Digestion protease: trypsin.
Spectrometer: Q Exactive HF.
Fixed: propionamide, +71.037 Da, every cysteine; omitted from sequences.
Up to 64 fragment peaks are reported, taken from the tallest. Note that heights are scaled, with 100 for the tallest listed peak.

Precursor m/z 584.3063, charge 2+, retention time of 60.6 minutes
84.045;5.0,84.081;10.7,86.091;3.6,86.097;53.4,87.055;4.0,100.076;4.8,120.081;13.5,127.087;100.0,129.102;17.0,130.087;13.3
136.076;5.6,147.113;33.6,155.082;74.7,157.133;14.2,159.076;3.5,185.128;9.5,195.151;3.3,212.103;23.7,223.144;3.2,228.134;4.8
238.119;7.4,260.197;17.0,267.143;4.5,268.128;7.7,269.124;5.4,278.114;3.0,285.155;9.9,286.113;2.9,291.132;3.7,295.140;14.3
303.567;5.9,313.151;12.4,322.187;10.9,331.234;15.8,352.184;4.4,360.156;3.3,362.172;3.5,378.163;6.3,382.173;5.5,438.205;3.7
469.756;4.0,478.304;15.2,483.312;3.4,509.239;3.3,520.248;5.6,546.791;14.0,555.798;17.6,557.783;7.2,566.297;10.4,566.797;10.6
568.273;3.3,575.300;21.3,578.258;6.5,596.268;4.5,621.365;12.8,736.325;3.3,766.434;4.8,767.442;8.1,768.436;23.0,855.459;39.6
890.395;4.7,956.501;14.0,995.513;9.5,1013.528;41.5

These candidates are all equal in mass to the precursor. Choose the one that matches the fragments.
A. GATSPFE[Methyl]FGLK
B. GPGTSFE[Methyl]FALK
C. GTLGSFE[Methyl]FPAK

GPGTSFE[Methyl]FALK, labeled B.

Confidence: high
Peak assignments: 84.081: imm K-NH3; 86.097: imm L/I; 120.081: imm F; 127.087: a2; 129.102: y1-H2O; 130.087: y1-NH3; 147.113: y1; 155.082: b2; 157.133: internal AL-CO; 159.076: internal GT; 185.128: internal AL; 212.103: b3; 260.197: y2; 285.155: a4; 291.132: internal FE[Methyl]; 295.140: b4-H2O; 313.151: b4; 331.234: y3; 360.156: internal SFE[Methyl]-H2O; 362.172: internal E[Methyl]FA; 378.163: internal SFE[Methyl]; 382.173: b5-H2O; 438.205: internal FE[Methyl]F; 469.756: y8-H2O²⁺; 478.304: y4; 509.239: internal FE[Methyl]FA; 546.791: y10-H2O²⁺; 555.798: y10²⁺; 575.300: precursor-H2O²⁺; 621.365: y5; 768.436: y6; 855.459: y7; 890.395: b9-H2O; 956.501: y8; 995.513: y9-H2O; 1013.528: y9